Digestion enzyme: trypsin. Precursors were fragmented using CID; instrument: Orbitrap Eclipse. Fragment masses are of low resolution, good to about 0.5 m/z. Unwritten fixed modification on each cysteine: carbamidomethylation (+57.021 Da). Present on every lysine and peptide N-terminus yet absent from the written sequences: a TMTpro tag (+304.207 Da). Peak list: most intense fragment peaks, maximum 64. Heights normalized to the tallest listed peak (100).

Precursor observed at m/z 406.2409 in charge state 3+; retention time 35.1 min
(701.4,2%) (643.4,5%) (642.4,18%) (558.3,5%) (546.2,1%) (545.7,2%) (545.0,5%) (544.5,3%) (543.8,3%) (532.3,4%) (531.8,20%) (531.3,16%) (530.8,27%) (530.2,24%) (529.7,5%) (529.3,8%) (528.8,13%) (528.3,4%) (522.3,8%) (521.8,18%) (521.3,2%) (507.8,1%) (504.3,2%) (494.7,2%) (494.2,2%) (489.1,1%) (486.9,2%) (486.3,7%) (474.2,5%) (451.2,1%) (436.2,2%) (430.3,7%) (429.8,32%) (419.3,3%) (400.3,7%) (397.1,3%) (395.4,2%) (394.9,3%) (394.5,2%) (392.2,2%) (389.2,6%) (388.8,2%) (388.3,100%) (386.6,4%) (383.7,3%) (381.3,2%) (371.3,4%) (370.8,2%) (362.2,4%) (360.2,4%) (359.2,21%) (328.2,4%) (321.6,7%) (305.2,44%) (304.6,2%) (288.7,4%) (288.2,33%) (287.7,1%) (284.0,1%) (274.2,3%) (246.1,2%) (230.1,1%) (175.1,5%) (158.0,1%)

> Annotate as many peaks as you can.
175.1 is y1 +R | 359.2 is y3 +LA | 474.2 is y4 +D | 642.4 is y6 +PA | 362.2 is b1 +G | 419.3 is b2 +G | 288.2 is b3^2+ +R | 429.8 is b6^2+ +PAD | 486.3 is b7^2+ +L | 521.8 is b8^2+ +A | 558.3 is b3-NH3 | 360.2 is y3 isotope | 643.4 is y6 isotope

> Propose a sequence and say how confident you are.
GGRPADLAR [very strong, 99%]

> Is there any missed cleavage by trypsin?
None were missed.

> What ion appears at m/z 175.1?
m/z 175.1 = y1; the last residue (R), charge 1+.

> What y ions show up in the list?
y1, y3, y4 and y6.